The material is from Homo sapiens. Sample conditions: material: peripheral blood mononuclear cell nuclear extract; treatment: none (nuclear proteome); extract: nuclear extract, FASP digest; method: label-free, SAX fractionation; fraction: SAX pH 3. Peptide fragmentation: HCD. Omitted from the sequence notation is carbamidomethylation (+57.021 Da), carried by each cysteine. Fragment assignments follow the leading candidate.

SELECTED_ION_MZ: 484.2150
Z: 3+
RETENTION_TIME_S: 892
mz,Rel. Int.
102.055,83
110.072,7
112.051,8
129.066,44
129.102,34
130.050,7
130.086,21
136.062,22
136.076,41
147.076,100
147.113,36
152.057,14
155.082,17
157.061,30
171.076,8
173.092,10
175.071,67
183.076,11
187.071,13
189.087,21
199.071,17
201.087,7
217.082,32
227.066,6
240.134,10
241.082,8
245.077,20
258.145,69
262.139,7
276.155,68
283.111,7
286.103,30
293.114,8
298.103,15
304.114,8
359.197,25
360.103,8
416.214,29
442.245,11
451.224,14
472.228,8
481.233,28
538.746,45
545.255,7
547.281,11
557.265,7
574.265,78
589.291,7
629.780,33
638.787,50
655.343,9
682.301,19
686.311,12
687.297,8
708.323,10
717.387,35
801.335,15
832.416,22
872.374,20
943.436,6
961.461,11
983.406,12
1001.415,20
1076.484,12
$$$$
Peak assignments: 147.113 (y1 +K), 276.155 (y2 +E), 547.281 (y4 +RD), 717.387 (y6 +GI), 359.197 (y6^2), 832.416 (y7 +D), 961.461 (y8 +E), 481.233 (y8^2), 1076.484 (y9 +D), 538.746 (y9^2), 574.265 (y10^2 +A), 638.787 (y11^2 +E), 682.301 (y12^2 +S), 175.071 (b2 +SS), 304.114 (b3 +E), 129.102 (y1-H2O), 130.086 (y1-NH3), 258.145 (y2-H2O), 472.228 (y8-H2O^2), 629.780 (y11-H2O^2), 157.061 (b2-H2O), 286.103 (b3-H2O), 147.076 (a2), 173.092 (internal EA-CO), 183.076 (internal EA-H2O), 187.071 (internal AD), 189.087 (internal SE-CO), 199.071 (internal SE-H2O), 201.087 (internal EA), 217.082 (internal SE), 227.066 (internal DE-H2O), 245.077 (internal DE), 360.103 (internal DED), 102.055 (imm(E))
Best candidate: SSEADEDGIRDEK - almost certain
Theoretical neutral mass: 1449.6219 Da
Protein match: Microtubule-actin cross-linking factor 1, isoforms 1/2/3/4/5 (MACF1, Q9UPN3)
Protein's organism: Homo sapiens
Stretches of unproven order: G8-I9, R10-D11